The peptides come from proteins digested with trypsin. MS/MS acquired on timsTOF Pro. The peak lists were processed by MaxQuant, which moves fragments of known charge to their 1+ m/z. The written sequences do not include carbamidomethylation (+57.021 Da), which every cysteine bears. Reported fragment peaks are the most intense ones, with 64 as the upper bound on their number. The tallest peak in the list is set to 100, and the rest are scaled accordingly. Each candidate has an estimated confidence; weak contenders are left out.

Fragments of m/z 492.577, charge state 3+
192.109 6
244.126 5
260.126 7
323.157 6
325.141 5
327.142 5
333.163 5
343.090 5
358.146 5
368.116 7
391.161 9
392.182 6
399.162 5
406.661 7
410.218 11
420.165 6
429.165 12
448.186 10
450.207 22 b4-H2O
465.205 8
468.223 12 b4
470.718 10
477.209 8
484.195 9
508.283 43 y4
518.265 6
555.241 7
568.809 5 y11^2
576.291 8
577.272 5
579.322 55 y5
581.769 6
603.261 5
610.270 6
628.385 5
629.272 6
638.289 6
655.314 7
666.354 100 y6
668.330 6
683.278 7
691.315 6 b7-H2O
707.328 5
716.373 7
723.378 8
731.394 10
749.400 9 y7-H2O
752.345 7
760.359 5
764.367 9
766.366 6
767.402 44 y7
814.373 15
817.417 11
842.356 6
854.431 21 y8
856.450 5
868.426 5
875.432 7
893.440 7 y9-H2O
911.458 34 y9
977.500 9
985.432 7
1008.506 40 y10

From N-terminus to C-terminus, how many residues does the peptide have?
14 residues long.

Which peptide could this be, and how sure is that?
HSDKPGSTSAVSFR
Match confidence: 99%